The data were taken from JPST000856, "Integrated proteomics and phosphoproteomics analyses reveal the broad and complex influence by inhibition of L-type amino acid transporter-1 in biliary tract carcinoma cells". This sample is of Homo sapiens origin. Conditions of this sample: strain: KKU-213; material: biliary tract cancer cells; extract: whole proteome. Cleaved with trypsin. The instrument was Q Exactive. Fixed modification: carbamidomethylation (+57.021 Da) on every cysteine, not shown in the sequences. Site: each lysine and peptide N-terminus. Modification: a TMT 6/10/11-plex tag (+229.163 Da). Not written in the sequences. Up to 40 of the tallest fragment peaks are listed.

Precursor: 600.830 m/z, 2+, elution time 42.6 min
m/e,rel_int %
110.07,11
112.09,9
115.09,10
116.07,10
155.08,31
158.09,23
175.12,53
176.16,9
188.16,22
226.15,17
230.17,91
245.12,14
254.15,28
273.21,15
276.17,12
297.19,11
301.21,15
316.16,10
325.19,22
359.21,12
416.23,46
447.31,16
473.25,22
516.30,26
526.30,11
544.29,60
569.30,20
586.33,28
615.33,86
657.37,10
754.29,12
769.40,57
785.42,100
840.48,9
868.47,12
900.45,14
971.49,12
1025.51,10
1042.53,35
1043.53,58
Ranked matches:
* ADGAAPGVASR [secure]
PTMs: only the fixed ones; Elemental formula: C47[13C]4H86N15[15N]O17; Monoisotopic mass: 1199.6461 Da; Share of listed intensity explained: 75%; Backbone bonds with an ion: 8 of 10; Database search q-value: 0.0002; Protein's organism: Homo sapiens
Labelled peaks:
- 175.12: y(1)
- 586.33: y(6)
- 657.37: y(7)
- 785.42: y(9)
- 900.45: y(10)
- 301.21: b(1)
- 416.23: b(2)
- 473.25: b(3)
- 544.29: b(4)
- 615.33: b(5)
- 769.40: b(7)
- 868.47: b(8)
- 158.09: y(1)-NH3
- 245.12: y(2)-NH3
- 316.16: y(3)-NH3
- 569.30: y(6)-NH3
- 273.21: a(1)
- 516.30: a(4)
- 840.48: a(8)
- 155.08: PG internal
- 254.15: PGV internal
- 325.19: APGV internal
- 112.09: Imm-R-NH3
- 230.17: cleaved tag